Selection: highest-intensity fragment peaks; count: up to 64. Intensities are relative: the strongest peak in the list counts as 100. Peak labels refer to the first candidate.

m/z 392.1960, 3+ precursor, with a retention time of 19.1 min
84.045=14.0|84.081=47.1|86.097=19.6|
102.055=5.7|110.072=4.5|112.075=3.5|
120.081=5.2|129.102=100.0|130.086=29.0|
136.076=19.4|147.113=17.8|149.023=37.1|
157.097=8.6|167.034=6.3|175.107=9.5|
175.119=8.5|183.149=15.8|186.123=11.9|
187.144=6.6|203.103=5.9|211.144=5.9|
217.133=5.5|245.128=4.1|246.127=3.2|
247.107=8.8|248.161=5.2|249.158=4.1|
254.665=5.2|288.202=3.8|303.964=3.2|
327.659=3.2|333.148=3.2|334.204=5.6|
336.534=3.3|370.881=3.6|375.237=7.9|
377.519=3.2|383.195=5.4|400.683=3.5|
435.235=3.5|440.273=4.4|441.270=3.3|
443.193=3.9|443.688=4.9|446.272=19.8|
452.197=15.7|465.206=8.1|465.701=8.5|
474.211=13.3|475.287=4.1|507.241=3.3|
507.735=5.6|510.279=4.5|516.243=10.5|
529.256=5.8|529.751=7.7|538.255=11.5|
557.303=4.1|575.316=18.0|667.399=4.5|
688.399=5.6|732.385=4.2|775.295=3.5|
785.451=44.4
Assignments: {"129.10": "y1-18", "84.08": "immonium K-17", "130.09": "y1-17", "136.08": "immonium Y", "147.11": "y1", "474.21": "y8(2+)", "538.26": "y9(2+)", "465.70": "y8-17(2+)", "465.21": "y8-18(2+)", "211.14": "b2-17", "529.26": "y9-18(2+)", "248.16": "y2", "333.15": "b6(2+)"}
Possible sequences:
  VKVGNEYVTK with a calcium ion in place of two protons (+37.947 Da) (unlocalised) (0.90)

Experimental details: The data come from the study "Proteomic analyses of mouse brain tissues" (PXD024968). Species of origin: Mus musculus. Tissue proteins run briefly into an SDS-PAGE gel, single band excised, trypsin digested; label-free shotgun LC-MS/MS on a Q Exactive HF; Mascot search against mouse SwissProt. Proteolytic enzyme: trypsin. The measurements used Q Exactive HF as the mass spectrometer and HCD for fragmentation.